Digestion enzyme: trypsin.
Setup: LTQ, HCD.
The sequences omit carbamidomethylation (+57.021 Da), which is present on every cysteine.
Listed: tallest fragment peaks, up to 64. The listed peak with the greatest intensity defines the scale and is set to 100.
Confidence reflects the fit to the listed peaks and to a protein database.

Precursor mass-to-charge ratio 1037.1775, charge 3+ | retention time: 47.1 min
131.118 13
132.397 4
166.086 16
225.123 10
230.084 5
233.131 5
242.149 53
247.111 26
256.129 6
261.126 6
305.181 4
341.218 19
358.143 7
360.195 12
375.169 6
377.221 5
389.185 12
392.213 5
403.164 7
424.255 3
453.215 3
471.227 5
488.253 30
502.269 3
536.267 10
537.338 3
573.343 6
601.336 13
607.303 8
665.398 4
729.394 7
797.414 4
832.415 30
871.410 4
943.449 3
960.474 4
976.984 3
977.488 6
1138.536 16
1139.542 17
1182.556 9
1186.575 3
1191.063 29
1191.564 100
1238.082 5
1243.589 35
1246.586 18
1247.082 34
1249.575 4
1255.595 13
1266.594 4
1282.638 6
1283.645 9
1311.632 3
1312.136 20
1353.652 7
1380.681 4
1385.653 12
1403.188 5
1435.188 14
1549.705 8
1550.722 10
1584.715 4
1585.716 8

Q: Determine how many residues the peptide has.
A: It has 29 residues.

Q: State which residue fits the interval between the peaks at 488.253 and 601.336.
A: Observed difference: 113.083. Matching residue: leucine or isoleucine (L/I). Residue mass: 113.084.

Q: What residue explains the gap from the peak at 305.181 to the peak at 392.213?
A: The step is 87.032; serine (S) has residue mass 87.032 and matches it.

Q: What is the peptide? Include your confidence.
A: LQVM(ox)IQPSEDIVRPEN(deam)GPEQPQAGSSASK [0.95]

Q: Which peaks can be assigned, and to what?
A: y3 at 305.181, y4 at 392.213, y6 at 536.267, y7 at 607.303, y9 at 832.415, y10 at 960.474, y12 at 1186.575, y13 at 1243.589, y16 at 1584.715, y19^2+ at 976.984, y23^2+ at 1191.063, y25^2+ at 1311.632, b2 at 242.149, b3 at 341.218, b4 at 488.253, b5 at 601.336, b6 at 729.394, y10-NH3 at 943.449, y23-NH3^2+ at 1182.556, y24-NH3^2+ at 1246.586, b2-NH3 at 225.123, b4-CH4SO at 424.255, b4-NH3 at 471.227, b5-CH4SO at 537.338, b6-CH4SO at 665.398, a5 at 573.343, int(M(ox)I-CO) at 233.131, int(VM(ox)) at 247.111, int(M(ox)I) at 261.126, int(VM(ox)I) at 360.195, int(QVM(ox)) at 375.169, int(M(ox)IQ) at 389.185, y19^2+ M+1 at 977.488, y24-NH3^2+ M+1 at 1247.082